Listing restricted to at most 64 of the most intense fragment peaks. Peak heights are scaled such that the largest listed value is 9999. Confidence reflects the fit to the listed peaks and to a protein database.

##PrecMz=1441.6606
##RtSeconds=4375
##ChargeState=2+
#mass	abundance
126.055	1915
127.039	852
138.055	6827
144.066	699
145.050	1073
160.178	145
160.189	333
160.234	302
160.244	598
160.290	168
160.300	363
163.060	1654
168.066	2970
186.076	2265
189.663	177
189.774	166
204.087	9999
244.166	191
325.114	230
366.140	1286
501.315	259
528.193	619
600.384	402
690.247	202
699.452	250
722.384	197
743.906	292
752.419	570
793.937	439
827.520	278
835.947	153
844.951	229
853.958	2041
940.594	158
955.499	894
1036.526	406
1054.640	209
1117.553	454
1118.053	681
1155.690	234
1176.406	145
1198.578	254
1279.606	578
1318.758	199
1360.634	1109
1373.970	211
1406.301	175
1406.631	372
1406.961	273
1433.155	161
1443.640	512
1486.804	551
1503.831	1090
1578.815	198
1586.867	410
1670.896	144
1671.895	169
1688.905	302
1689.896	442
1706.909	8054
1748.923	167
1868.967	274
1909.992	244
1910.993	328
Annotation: 244.17: y2; 501.32: y4; 600.38: y5; 699.45: y6; 940.59: y8; 1054.64: y9; 1155.69: y10; 1318.76: y11; 138.06: ox HexNAc fragment; 144.07: ox HexNAc fragment; 168.07: ox HexNAc-2H2O; 186.08: ox HexNAc-H2O; 204.09: ox HexNAc; 366.14: ox HexHexNAc; 528.19: ox Hex2HexNAc; 752.42: Y0^2; 853.96: Y1^2; 955.50: Y2^2; 1036.53: Y3^2; 1117.55: Y4^2; 1198.58: Y5^2; 1503.83: Y0; 1706.91: Y1; 1909.99: Y2; 1118.05: Y4^2+i; 1910.99: Y2+i
Shortlist:
1. AN[+1378.4757]YTNLQVVTRPK, 0.90
Modifications: an N-glycan of composition HexNAc2Hex6 on N2
Molecular formula: C118H196N22O60
Intensity explained: 72%
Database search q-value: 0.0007
Measured neutral mass: 2881.307 Da

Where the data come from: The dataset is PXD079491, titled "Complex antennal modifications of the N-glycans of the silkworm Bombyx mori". Organism: Bombyx mori. The study characterises the N-glycome and N-glycoproteome of the silkworm Bombyx mori larvae and pupae, including virus-susceptible and virus-resistant strains, and finds glucuronylated and phosphorylcholine-modified glycans. The deposited run is a HILIC-enriched tryptic glycopeptide sample used to identify which proteins carry these glycans. Conditions of this sample: extract: HILIC glycopeptide enrichment, trypsin in-solution digest. The digestion used trypsin. Spectra were recorded on Q Exactive HF using HCD fragmentation.